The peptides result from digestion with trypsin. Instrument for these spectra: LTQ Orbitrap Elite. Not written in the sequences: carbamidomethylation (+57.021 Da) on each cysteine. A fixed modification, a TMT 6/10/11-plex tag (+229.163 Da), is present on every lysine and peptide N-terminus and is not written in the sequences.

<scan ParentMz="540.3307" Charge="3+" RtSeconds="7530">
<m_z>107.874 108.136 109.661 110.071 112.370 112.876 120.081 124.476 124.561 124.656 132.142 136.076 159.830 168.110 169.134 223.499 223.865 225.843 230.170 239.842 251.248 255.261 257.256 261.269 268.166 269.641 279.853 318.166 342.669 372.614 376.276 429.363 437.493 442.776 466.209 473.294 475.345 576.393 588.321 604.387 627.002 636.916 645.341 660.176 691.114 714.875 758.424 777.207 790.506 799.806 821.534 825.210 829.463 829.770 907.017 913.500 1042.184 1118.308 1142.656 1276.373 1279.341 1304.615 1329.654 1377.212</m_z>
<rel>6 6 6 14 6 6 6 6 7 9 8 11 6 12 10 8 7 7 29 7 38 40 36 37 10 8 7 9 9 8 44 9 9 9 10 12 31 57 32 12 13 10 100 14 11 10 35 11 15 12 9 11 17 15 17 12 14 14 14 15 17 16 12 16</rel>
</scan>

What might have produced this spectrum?
#1 VSGDGIATITVK	99%

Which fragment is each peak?
230.170 is tag ion, 376.276 is y1, 473.294 is b3, 475.345 is y2, 576.393 is y3, 588.321 is b4, 645.341 is b5, 758.424 is b6, 829.463 is b7

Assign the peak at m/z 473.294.
mz=473.294; ion=b3; description=the first 3 residues (VSG), charge 1+

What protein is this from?
SCO-spondin (MGAL_10B040589, A0A8B6DPQ0), residues 2171 to 2182.